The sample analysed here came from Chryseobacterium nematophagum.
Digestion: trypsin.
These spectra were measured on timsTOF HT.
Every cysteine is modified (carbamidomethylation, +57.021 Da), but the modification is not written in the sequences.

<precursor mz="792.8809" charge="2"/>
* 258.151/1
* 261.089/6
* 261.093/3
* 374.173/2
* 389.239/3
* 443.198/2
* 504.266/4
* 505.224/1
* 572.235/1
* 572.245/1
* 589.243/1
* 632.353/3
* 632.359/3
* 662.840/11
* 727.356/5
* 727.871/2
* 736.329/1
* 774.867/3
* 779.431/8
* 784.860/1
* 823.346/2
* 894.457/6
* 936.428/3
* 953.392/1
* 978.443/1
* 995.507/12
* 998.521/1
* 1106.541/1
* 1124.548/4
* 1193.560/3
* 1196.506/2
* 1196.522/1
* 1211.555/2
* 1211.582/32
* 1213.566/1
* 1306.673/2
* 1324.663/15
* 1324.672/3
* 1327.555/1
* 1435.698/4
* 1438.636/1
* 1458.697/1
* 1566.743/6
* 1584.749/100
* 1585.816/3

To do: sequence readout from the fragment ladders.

The 2+ precursor ion, m/z 792.8809, has neutral mass 1583.747 Da.

The y ions, taken from the C-terminus, build up from water plus a proton (19.018):
y? 389.239: +370.221 = residues not identified by this step
y? 504.266: +115.027 = D
y? 632.359: +128.093 = K
y? 779.431: +147.072 = F
y? 894.457: +115.026 = D
y? 995.507: +101.050 = T
y? 1124.548: +129.041 = E
y? 1211.582: +87.034 = S
y? 1324.663: +113.081 = L/I
From the last y ion to the intact peptide (MH+): 260.09 = a gap that could be E + M

b ladder from the N-terminus, baseline proton = 1.007:
b2 261.089: +260.082 = a gap that could be E + M
b3 374.173: +113.084 = L/I
b? 953.392: +579.219 = residues not identified by this step
b? 1196.506: +243.114 = a gap that could be D + K, or G + W, or R + S
b? 1438.636: +242.130 = a gap that could be E + L/I, or K + N
Last b ion to MH+ minus water: 128.11 = K

Together the steps give [260.082 Da]LSETDFKD[242.130 Da]K, with each open stretch written as its mass. L stands for leucine or isoleucine, which have the same mass.

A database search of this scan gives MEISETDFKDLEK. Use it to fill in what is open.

Gap 260.082 -> ME (260.083)
Gap 242.130 -> LE (242.127)
Peptide mass: 1583.739 Da (calculated).

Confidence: 0.99
Identified fragments: b2 at 261.09, b3 at 374.17, y3 at 389.24, b4-H2O at 443.20, y4 at 504.27, b5-H2O at 572.24, y5 at 632.36, y11²⁺ at 662.84, y12²⁺ at 727.36, y6 at 779.43, y7 at 894.46, b8 at 953.39, y8 at 995.51, y9-H2O at 1106.54, y9 at 1124.55, y10-H2O at 1193.56, b10 at 1196.51, y10 at 1211.58, y11 at 1324.66, y12-H2O at 1435.70, b12 at 1438.64, prec at 1584.75